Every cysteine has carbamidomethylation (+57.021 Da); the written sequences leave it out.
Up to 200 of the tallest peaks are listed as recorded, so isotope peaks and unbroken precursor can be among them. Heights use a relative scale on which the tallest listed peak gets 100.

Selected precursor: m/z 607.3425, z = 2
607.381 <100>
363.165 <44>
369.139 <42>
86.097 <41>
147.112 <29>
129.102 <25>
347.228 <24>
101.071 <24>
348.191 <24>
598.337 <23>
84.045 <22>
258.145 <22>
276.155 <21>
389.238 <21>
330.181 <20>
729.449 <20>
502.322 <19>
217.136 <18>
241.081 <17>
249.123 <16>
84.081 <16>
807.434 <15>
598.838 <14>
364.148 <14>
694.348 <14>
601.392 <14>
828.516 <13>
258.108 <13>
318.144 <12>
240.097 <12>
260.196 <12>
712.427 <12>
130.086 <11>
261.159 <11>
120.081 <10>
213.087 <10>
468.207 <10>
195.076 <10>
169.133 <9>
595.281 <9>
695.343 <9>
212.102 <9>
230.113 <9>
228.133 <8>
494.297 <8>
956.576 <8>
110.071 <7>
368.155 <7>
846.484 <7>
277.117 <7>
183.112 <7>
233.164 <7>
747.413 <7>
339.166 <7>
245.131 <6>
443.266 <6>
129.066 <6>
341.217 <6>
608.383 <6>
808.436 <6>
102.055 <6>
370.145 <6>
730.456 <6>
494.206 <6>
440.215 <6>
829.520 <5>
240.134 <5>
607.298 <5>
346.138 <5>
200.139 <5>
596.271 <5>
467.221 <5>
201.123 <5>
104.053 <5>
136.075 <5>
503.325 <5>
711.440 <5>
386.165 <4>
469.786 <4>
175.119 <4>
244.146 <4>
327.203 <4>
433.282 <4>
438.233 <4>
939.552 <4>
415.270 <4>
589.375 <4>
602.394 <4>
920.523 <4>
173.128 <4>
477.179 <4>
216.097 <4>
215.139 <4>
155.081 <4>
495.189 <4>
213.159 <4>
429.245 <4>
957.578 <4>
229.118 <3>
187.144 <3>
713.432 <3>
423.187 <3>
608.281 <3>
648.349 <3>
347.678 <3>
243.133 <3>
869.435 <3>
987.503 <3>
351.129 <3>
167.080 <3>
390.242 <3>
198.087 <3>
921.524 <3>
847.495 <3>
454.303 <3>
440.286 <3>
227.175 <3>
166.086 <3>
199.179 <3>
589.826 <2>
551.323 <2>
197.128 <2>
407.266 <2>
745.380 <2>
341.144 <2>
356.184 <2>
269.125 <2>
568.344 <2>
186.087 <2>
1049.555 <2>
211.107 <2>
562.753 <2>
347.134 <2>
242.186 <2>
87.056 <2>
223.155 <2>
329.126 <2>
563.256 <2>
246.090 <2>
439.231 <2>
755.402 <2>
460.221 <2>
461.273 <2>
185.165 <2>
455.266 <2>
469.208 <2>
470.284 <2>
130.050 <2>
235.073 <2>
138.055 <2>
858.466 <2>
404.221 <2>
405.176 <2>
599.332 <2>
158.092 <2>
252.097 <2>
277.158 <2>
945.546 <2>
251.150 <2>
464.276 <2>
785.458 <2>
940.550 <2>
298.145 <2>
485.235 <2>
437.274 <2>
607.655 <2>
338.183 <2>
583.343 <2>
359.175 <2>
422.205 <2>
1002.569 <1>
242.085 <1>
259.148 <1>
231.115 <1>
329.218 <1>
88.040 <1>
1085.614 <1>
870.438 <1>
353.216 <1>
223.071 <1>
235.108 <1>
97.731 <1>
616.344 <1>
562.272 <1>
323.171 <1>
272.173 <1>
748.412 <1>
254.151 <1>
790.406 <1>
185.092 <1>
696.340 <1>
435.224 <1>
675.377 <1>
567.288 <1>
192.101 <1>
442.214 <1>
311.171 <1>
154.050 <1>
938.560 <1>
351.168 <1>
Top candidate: QEQVQVLIEK, probability 99%
Modified residues: none
Calculated monoisotopic mass: 1212.6714 Da
Precursor mass error: -0.8 ppm
Intensity explained: 49%
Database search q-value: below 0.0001
Measured neutral mass: 1212.670 Da
Order not shown by the fragments: none
Marked peaks: 84.045 is imm(E-18), 84.081 is imm(K-17), 86.097 is imm(L/I), 101.071 is a1, 102.055 is imm(E), 129.102 is y1-18, 130.086 is y1-17, 147.112 is y1, 185.165 is VL-28 internal, 199.179 is LI-28 internal, 200.139 is QV-28 internal, 213.159 is VL internal, 215.139 is IE-28 internal, 227.175 is LI internal, 228.133 is QV internal, 230.113 is a2, 231.115 is a2+i, 240.097 is b2-18, 241.081 is b2-17, 242.085 is b2-17+i, 243.133 is IE internal, 258.108 is b2, 258.145 is y2-18, 259.148 is y2-18+i, 276.155 is y2, 277.158 is y2+i, 327.203 is VQV internal, 341.217 is QVL internal, 368.155 is b3-18, 369.139 is b3-17, 370.145 is b3-17+i, 386.165 is b3, 389.238 is y3, 390.242 is y3+i, 440.286 is VQVL internal, 454.303 is QVLI internal, 467.221 is b4-18, 468.207 is b4-17, 469.208 is b4-17+i, 469.786 is y8-18(2+), 470.284 is y8-18(2+)+i, 485.235 is b4, 502.322 is y4, 503.325 is y4+i, 595.281 is b5-18, 596.271 is b5-17, 598.337 is precursor-18(2+), 598.838 is precursor-18(2+)+i, 601.392 is y5, 602.394 is y5+i, 694.348 is b6-18, 711.440 is y6-18, 712.427 is y6-17, 713.432 is y6-17+i, 729.449 is y6, 730.456 is y6+i, 807.434 is b7-18, 808.436 is b7-18+i, 828.516 is y7, 829.520 is y7+i, 920.523 is b8-18, 921.524 is b8-18+i, 938.560 is y8-18, 939.552 is y8-17, 940.550 is y8-17+i, 956.576 is y8, 957.578 is y8+i, 1049.555 is b9-18, 1085.614 is y9
Probable co-eluting peptide: VEELEQELAR/2 at m/z 608.31, with 175.119 is y1, 229.118 is b2, 616.344 is y5, 745.380 is y6, 858.466 is y7, 987.503 is y8

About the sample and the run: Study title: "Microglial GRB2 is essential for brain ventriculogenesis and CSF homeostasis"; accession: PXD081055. The material is from Mus musculus. The sample: material: whole brain; genotype: microglia-specific Grb2 knockout (Cx3cr1-Cre Grb2 fl/fl); health: hydrocephalus. Digestion was done with trypsin. Peptides were fragmented with HCD and the spectra were recorded on Q Exactive Plus.